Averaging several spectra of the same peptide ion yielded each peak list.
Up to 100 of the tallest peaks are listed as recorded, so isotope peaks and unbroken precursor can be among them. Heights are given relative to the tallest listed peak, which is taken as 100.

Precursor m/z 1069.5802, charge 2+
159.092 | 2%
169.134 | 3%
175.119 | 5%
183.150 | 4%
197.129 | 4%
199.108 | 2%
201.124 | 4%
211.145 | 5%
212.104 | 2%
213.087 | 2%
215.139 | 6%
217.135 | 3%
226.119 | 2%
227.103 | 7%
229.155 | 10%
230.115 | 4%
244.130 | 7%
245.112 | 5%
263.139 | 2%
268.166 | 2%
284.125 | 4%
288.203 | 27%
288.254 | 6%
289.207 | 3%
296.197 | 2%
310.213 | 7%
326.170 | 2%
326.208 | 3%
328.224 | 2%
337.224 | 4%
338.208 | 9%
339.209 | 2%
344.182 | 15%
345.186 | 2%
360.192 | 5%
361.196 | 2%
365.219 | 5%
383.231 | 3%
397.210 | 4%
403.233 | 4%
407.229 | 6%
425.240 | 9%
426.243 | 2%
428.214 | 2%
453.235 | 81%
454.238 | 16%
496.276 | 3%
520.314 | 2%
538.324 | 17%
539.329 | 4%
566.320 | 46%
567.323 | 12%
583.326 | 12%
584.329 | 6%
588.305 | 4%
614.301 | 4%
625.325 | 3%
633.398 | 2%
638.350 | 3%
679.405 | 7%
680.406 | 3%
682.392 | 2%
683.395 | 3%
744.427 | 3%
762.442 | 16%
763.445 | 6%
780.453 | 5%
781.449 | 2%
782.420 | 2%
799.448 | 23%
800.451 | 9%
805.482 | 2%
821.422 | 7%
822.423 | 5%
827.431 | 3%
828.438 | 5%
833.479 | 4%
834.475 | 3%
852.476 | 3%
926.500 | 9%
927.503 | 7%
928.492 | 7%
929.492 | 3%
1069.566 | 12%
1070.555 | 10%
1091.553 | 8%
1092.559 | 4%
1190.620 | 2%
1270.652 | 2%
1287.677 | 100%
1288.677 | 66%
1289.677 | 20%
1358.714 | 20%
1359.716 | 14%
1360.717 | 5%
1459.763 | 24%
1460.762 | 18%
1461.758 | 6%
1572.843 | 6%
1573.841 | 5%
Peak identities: 175.119 y1+, 288.203 y2+, 403.233 y3+, 799.448 y6+, 928.492 y7+, 1091.553 y8+, 1190.620 y9+, 1287.677 y10+, 1358.714 y11+, 1459.763 y12+, 1572.843 y13+, 338.208 b3+, 453.235 b4+, 566.320 b5+, 679.405 b6+, 780.453 b7+, 782.420 y6-NH3+, 1270.652 y10-NH3+, 762.442 b7-H2O+, 833.479 b8-H2O+, 197.129 a2+, 310.213 a3+, 425.240 a4+, 538.324 a5+, 199.108 EP-CO internal, 215.139 LT internal, 227.103 EP internal, 263.139 VY internal, 268.166 APV internal, 328.224 LLT internal, 360.192 PVY internal, 383.231 LTAP internal, 159.092 imm(W), 289.207 y2+ iso1, 339.209 b3+ iso1, 361.196 PVY internal iso1, 426.243 a4+ iso1, 454.238 b4+ iso1, 539.329 a5+ iso1, 567.323 b5+ iso1, 680.406 b6+ iso1, 763.445 b7-H2O+ iso1, 781.449 b7+ iso1, 800.451 y6+ iso1, 834.475 b8-H2O+ iso1, 929.492 y7+ iso1, 1092.559 y8+ iso1, 1288.677 y10+ iso1, 1289.677 y10+ iso2, 1359.716 y11+ iso1, 1360.717 y11+ iso2, 1460.762 y12+ iso1, 1461.758 y12+ iso2, 1573.841 y13+ iso1
Proposed sequence: Q[-17.0265]ILDLLTAPVYEPWIDLR
Assignment confidence: 99%
Calculated mass: 2137.1459 Da
Bonds covered: 13 of 17
Organism: Escherichia coli

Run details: Organism(s): Escherichia coli. Fragmentation was carried out by HCD.